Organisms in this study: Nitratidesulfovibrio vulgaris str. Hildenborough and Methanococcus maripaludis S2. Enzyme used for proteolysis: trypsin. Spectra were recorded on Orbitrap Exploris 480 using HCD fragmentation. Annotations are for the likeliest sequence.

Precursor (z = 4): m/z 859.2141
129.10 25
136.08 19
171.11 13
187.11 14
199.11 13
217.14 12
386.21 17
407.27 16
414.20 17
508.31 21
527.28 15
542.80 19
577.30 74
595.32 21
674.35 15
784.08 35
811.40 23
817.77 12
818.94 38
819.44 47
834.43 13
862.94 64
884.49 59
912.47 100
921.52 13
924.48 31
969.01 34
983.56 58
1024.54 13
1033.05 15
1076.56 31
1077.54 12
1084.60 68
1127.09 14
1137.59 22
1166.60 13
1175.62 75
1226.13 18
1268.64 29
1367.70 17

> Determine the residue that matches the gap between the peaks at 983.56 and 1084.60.
The match is threonine (T): gap 101.04, residue mass 101.05.

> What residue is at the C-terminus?
Lysine, i.e. K.

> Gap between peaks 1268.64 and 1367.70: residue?
A difference of 99.06 is observed; it matches valine (V), residue mass 99.07.

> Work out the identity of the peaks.
y4	595.32
y6	811.40
y7	924.48
y9	1137.59
y10	1268.64
y11	1367.70
y14(2+)	834.43
y15(2+)	862.94
y16(2+)	912.47
y17(2+)	969.01
y18(2+)	1033.05
y19(2+)	1076.56
y20(2+)	1127.09
y21(2+)	1175.62
y21(3+)	784.08
y22(2+)	1226.13
y22(3+)	817.77
b5	577.30
b6	674.35
b7(2+)	386.21
b8	884.49
b9	983.56
b10	1084.60
b10(2+)	542.80
y1-H2O	129.10
y18-NH3(2+)	1024.54
y21-H2O(2+)	1166.60
int LG	171.11
int TP	199.11
int PPLV	407.27
int PTSQ	414.20
int PPLVT	508.31
int PTSQI	527.28
imm(Y)	136.08

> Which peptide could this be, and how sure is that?
- KDLGYPPLVTPTSQIVGTQAVMNVLTDERYK (prob. 0.99)

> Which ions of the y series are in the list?
y4, y6, y7, y9, y10, y11, y14, y15, y16, y17, y18, y19, y20, y21 and y22.

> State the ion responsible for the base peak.
m/z 912.47 is assigned as y16(2+), that is, the last 16 residues (VGTQAVMNVLTDERYK), charge 2+.

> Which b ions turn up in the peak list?
b5, b6, b7, b8, b9 and b10.

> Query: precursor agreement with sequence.
m/z (calc) = 859.2063; error = +9.0 ppm.